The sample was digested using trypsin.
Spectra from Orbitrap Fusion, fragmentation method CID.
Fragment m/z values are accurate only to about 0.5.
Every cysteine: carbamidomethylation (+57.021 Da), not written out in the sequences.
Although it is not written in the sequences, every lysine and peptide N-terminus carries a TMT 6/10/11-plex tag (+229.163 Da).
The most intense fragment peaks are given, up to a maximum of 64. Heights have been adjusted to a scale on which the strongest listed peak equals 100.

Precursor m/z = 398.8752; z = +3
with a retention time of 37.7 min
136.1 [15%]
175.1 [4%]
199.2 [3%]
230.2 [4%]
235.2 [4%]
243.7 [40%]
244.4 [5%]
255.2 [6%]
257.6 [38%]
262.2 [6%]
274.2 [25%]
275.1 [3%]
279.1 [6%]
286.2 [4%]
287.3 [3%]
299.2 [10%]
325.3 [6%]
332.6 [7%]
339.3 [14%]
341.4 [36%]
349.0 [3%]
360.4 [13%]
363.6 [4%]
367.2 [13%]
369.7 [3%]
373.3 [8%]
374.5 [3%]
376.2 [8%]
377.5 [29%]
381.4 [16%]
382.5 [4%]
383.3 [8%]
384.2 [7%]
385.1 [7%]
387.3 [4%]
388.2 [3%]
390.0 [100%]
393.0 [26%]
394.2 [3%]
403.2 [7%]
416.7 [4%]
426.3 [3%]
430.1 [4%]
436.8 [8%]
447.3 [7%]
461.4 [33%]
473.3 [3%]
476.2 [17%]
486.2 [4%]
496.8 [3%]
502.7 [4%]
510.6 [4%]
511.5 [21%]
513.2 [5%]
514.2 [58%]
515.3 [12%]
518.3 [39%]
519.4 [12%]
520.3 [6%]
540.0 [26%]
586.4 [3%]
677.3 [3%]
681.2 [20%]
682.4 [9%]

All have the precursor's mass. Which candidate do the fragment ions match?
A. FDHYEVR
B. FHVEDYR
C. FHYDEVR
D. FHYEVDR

C, peptide FHYDEVR.

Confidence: confident
Fragment ions: 136.1 = imm(Y), 175.1 = y1, 257.6 = b2²⁺, 274.2 = y2, 339.3 = b3²⁺, 341.4 = y5²⁺, 393.0 = precursor-H2O³⁺, 403.2 = y3, 461.4 = b5²⁺, 514.2 = b2, 515.3 = b2 iso1, 518.3 = y4, 519.4 = y4 iso1, 677.3 = b3, 681.2 = y5